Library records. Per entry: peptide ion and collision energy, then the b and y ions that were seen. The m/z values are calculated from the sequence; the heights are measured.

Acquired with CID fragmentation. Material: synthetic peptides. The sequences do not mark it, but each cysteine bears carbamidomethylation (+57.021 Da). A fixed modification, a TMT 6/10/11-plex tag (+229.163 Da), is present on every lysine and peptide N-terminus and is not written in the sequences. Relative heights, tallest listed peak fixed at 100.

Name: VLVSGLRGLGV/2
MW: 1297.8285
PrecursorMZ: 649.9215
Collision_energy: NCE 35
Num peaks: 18
329.239 40 b(1)
442.323 37 b(2)
477.819 38 b(7)²⁺
501.314 4 y(5)
506.329 7 b(8)²⁺
541.391 31 b(3)
562.871 15 b(9)²⁺
591.382 18 b(10)²⁺
614.398 3 y(6)
628.423 15 b(4)
671.420 13 y(7)
685.445 17 b(5)
758.452 51 y(8)
798.529 18 b(6)
857.520 48 y(9)
954.630 1 b(7)
970.604 100 y(10)
1124.735 2 b(9)

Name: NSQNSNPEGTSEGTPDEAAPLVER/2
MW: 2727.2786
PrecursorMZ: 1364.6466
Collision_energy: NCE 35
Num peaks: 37
431.245 7 b(2)
516.314 1 y(4)
559.304 18 b(3)
613.367 27 y(5)
673.347 12 b(4)
684.404 21 y(6)
755.441 26 y(7)
760.379 13 b(5)
814.892 2 y(16)²⁺
874.422 100 b(6)
879.413 1 y(17)²⁺
884.484 93 y(8)
927.939 6 y(18)²⁺
971.474 4 b(7)
984.961 1 y(19)²⁺
999.511 5 y(9)
1085.498 2 y(21)²⁺
1096.563 73 y(10)
1100.517 42 b(8)
1157.538 5 b(9)
1193.044 2 y(23)²⁺
1197.611 14 y(11)
1254.632 86 y(12)
1258.586 12 b(10)
1345.618 5 b(11)
1383.675 2 y(13)
1470.707 19 y(14)
1474.661 36 b(12)
1531.682 6 b(13)
1571.755 18 y(15)
1628.776 40 y(16)
1632.730 17 b(14)
1757.819 2 y(17)
1844.810 37 b(16)
1854.872 48 y(18)
1968.915 8 y(19)
1973.852 17 b(17)

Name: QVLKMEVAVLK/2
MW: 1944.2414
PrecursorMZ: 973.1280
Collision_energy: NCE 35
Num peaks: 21
376.276 63 y(1)
379.771 4 y(5)²⁺
444.292 10 y(6)²⁺
457.297 1 b(2)
489.360 6 y(2)
529.843 2 b(5)²⁺
588.428 26 y(3)
643.899 3 b(7)²⁺
659.465 2 y(4)
688.441 13 y(8)²⁺
728.952 4 b(9)²⁺
758.534 25 y(5)
785.494 21 b(10)²⁺
794.517 4 y(10)²⁺
887.576 85 y(6)
927.639 6 b(4)
1058.680 100 b(5)
1187.722 52 b(6)
1357.828 93 b(8)
1569.980 42 b(10)
1588.027 14 y(10)

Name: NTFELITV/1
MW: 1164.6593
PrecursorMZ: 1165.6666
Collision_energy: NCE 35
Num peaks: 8
344.213 1 b(1)
445.261 4 b(2)
574.345 1 y(5)
592.329 5 b(3)
721.413 32 y(6)
834.456 60 b(5)
947.540 100 b(6)
1048.588 33 b(7)